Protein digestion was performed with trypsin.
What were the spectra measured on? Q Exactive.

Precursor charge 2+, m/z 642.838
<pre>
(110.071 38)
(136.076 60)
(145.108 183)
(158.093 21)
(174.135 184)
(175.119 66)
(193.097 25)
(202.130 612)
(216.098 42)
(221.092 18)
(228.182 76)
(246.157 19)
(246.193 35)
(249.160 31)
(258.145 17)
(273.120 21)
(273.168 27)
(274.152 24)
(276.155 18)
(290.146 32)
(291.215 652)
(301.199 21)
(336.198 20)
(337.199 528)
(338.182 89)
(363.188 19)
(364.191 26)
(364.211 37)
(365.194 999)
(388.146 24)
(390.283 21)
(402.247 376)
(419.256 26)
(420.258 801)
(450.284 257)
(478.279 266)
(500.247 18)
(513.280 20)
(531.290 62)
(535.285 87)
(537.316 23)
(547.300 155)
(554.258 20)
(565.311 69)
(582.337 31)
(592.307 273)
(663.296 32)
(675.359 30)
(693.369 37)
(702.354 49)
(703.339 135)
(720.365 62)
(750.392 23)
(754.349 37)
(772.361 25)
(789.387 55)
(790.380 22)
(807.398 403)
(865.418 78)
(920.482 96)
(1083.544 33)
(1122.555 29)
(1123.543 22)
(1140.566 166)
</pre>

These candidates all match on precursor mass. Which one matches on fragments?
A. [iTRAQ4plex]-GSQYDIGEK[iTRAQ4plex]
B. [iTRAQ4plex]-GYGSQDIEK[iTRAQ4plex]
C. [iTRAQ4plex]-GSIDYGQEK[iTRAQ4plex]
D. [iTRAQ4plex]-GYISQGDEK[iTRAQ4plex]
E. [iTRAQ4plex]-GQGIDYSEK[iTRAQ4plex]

[iTRAQ4plex]-GYISQGDEK[iTRAQ4plex], option D.

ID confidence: very strong
Identified fragments:
* 365.194 = b2
* 420.258 = y2
* 291.215 = y1
* 202.130 = b1
* 337.199 = a2
* 807.398 = y6
* 402.247 = y2-18
* 592.307 = y4
* 478.279 = b3
* 450.284 = a3
* 174.135 = a1
* 145.108 = intact tag
* 547.300 = b4-18
* 703.339 = y5-17
* 920.482 = y7
* 535.285 = y3
* 865.418 = b7
* 565.311 = b4
* 720.365 = y5
* 136.076 = Imm-Y
* 789.387 = y6-18
* 702.354 = y5-18
* 216.098 = SQ internal
* 693.369 = b5
* 1083.544 = y8
* 675.359 = b5-18
* 388.146 = SQGD internal
* 750.392 = b6
* 537.316 = a4
* 273.120 = SQG internal